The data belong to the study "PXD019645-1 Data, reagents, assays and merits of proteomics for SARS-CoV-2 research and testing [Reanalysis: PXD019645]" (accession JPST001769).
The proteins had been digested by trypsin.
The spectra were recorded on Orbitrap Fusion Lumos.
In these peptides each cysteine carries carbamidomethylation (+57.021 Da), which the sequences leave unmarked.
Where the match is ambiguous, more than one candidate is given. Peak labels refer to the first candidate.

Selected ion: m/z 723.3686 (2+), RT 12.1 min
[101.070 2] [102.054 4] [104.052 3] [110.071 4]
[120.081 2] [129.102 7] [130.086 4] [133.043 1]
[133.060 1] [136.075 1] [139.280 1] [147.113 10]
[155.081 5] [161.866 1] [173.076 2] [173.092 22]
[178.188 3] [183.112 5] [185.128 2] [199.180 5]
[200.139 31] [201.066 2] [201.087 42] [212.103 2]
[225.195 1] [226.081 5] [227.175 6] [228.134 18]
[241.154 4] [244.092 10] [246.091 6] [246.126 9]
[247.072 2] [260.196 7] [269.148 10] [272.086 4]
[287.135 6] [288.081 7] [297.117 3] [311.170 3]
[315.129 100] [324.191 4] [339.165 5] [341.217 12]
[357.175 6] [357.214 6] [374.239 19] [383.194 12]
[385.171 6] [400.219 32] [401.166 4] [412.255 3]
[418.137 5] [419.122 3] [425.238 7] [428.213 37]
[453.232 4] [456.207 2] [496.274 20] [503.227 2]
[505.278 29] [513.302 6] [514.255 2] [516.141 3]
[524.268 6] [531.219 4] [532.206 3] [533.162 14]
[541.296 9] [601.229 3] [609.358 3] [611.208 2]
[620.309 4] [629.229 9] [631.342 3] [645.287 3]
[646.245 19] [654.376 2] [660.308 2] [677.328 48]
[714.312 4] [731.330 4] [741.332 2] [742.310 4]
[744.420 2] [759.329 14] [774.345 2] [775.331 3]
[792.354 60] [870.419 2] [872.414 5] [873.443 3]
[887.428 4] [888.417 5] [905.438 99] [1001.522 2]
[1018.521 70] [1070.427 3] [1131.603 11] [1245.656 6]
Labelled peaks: b3 = 315.13 | y8 = 905.44 | y9 = 1018.52 | y7 = 792.35 | y6 = 677.33 | b2 = 201.09 | b4 = 428.21 | a4 = 400.22 | internal NL-CO = 200.14 | y4 = 505.28 | a2 = 173.09 | y3 = 374.24 | internal NL = 228.13 | internal NLL = 341.22 | y10 = 1131.60 | internal EN = 244.09 | y1 = 147.11 | b5 = 541.30 | y2 = 260.20 | y1-H2O = 129.10 | internal DGD = 288.08 | y11 = 1245.66 | a5 = 513.30 | internal ENL = 357.18 | internal LL = 227.18 | y3-NH3 = 357.21 | b5-NH3 = 524.27 | internal MN = 246.09 | a3 = 287.14 | y8-NH3 = 888.42 | y6++ = 339.17 | internal EN-H2O = 226.08 | internal GDMN = 418.14 | internal LL-CO = 199.18 | imm. E = 102.05 | y1-NH3 = 130.09 | y5 = 620.31 | internal LDGD = 401.17 | y8-H2O = 887.43 | y7-NH3 = 775.33 | internal DGDM = 419.12 | imm. M = 104.05 | b3-H2O = 297.12 | b6 = 654.38 | y7-H2O = 774.35 | internal DM = 247.07
Rank 1: AENLLLDGDMNIK (0.99)
Modifications: none | Formula: C61H104N16O22S | Error: -0.4 ppm | Intensity explained: 77% | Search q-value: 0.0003 | Neutral mass: 1444.723 Da